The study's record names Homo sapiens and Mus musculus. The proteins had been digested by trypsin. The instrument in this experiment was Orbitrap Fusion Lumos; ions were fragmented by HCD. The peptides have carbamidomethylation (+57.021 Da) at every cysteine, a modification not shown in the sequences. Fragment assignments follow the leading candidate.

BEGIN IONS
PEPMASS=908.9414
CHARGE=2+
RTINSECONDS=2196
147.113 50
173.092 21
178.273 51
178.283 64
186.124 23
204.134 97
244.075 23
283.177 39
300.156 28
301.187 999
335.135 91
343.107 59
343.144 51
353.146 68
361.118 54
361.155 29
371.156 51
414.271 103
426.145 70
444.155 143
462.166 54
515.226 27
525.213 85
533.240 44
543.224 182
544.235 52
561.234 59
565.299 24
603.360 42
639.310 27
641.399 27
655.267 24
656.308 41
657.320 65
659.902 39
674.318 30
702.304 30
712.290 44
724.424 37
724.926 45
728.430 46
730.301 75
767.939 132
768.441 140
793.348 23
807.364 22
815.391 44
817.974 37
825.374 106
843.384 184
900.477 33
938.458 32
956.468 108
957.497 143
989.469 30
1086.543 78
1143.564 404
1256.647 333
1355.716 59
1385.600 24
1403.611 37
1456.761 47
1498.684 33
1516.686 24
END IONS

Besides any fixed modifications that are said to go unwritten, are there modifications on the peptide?
Negative.

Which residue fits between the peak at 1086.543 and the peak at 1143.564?
Observed 57.021, residue mass 57.021, matched to glycine (G).

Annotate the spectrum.
m/z 147.113: y1
m/z 204.134: y2
m/z 301.187: y3
m/z 414.271: y4
m/z 641.399: y7
m/z 728.430: y8
m/z 900.477: y10
m/z 957.497: y11
m/z 1086.543: y12
m/z 1143.564: y13
m/z 1256.647: y14
m/z 1355.716: y15
m/z 1456.761: y16
m/z 361.118: b3
m/z 462.166: b4
m/z 561.234: b5
m/z 674.318: b6
m/z 1403.611: b15
m/z 1516.686: b16
m/z 186.124: y2-H2O
m/z 283.177: y3-H2O
m/z 343.107: b3-H2O
m/z 444.155: b4-H2O
m/z 543.224: b5-H2O
m/z 656.308: b6-H2O
m/z 1385.600: b15-H2O
m/z 1498.684: b16-H2O
m/z 173.092: a2
m/z 533.240: a5
m/z 300.156: int LGE
m/z 343.144: int CTV-H2O
m/z 361.155: int CTV

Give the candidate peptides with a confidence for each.
EACTVLGEGGDSGGLIPGK
Certainty: confident, 99%

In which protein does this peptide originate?
HEAT repeat-containing protein 5B (HEATR5B, Q9P2D3, Homo sapiens), residues 1691 to 1709.

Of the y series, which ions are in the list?
y1, y2, y3, y4, y7, y8, y10, y11, y12, y13, y14, y15 and y16.

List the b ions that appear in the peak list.
b3, b4, b5, b6, b15 and b16.